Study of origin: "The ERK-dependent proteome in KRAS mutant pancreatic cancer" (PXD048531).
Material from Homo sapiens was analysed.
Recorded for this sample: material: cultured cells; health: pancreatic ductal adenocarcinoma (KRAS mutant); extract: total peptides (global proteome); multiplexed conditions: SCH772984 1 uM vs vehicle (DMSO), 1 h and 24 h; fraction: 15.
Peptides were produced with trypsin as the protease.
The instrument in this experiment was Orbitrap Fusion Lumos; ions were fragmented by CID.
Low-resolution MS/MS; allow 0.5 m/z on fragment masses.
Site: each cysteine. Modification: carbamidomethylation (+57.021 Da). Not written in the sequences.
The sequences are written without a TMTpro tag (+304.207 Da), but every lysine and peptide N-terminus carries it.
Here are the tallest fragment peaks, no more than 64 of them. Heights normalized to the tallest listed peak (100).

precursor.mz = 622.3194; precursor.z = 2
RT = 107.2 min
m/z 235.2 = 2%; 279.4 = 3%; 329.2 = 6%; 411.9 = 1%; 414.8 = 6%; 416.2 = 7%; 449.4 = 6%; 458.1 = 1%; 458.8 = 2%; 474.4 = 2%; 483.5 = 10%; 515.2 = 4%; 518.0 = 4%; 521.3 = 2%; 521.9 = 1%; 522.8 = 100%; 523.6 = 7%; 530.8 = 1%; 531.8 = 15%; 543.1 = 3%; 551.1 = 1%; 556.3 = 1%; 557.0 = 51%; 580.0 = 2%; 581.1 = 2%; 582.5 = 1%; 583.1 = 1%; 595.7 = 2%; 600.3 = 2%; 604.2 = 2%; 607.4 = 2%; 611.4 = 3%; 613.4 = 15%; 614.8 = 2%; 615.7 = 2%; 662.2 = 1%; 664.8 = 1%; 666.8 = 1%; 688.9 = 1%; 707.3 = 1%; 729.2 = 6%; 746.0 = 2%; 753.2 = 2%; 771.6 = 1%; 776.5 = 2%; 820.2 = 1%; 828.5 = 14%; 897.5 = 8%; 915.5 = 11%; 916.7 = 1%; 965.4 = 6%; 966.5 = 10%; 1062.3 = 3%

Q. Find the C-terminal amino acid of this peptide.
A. That is tyrosine (Y).

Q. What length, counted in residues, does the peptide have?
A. Length: 8 residues.

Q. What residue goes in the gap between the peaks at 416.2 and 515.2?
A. A gap of 99.0 fits valine (V), residue mass 99.1.

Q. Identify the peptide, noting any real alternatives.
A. GYGFVSFY
Posterior probability: 99%

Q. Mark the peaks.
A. y2+ at 329.2, y3+ at 416.2, y4+ at 515.2, parent-H2O++ at 613.4, b5+ at 828.5, b6-H2O+ at 897.5, b6+ at 915.5

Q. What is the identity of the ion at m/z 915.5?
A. Ion: b6+. m/z: 915.5. Corresponds to the first 6 residues (GYGFVS), charge 1+.

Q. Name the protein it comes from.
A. Nucleolysin TIAR (TIAL1, Q01085), residues 139 to 146.

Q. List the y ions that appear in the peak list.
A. y2, y3 and y4.